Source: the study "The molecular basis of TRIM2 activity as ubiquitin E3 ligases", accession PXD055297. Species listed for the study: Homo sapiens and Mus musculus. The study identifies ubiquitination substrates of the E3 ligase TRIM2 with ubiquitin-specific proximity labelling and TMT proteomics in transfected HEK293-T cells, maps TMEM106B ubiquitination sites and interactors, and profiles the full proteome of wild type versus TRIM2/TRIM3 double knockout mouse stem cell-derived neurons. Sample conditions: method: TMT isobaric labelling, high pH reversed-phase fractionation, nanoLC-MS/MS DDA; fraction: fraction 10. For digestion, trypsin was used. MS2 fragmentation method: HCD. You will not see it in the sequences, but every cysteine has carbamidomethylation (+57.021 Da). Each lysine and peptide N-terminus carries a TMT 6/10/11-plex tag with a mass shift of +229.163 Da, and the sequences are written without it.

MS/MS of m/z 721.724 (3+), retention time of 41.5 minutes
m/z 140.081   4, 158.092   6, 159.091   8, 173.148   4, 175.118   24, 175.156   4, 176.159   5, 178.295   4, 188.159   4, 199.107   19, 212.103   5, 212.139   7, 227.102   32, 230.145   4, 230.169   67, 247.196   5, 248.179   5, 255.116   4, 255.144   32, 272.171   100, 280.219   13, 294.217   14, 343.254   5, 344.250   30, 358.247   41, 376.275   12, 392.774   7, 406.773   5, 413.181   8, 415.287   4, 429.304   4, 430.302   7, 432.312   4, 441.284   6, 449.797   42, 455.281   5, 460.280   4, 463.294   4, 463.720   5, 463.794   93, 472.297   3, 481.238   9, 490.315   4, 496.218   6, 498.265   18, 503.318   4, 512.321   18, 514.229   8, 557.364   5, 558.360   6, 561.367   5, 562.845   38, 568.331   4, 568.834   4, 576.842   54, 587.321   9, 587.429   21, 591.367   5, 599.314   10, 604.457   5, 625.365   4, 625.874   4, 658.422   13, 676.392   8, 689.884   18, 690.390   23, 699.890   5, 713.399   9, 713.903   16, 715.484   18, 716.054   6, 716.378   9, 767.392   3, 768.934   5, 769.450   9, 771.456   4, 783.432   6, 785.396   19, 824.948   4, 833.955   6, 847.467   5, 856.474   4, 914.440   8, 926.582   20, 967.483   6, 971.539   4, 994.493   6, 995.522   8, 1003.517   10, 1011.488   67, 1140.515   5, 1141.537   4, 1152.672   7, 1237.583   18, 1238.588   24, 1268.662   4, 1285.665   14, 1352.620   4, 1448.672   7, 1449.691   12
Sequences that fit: {"KQPNPEPEWTPEPR": "99%"}
PTMs: only the fixed ones
Elemental formula: C92[13C]8H153N23[15N]2O28
Backbone bonds with an ion: 12 of 13
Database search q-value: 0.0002
Source protein: Proline-rich coiled-coil 2B (Prrc2b, F8WHT3)
Organism: Mus musculus
Neutral mass: 2162.150 Da
Order not shown by the fragments: P11-E12
Annotation: 175.118 is y1; 272.171 is y2; 498.265 is y4; 599.314 is y5; 785.396 is y6; 914.440 is y7; 1011.488 is y8; 1237.583 is y10; 1448.672 is y12; 587.429 is b1; 294.217 is b1^2+; 715.484 is b2; 358.247 is b2^2+; 406.773 is b3^2+; 926.582 is b4; 463.794 is b4^2+; 512.321 is b5^2+; 1152.672 is b6; 576.842 is b6^2+; 625.365 is b7^2+; 689.884 is b8^2+; 158.092 is y1-NH3; 255.144 is y2-NH3; 481.238 is y4-NH3; 767.392 is y6-H2O; 455.281 is b4-NH3^2+; 503.318 is b5-H2O^2+; 568.331 is b6-NH3^2+; 824.948 is b10-NH3^2+; 716.054 is precursor-NH3^3+; 199.107 is internal TP; 212.103 is internal PN; 227.102 is internal PE; 413.181 is internal PEW; 514.229 is internal PEWT; 159.091 is imm W; 230.169 is whole tag; 568.834 is b6-NH3^2+ M+1; 690.390 is b8^2+ M+1; 1238.588 is y10 M+1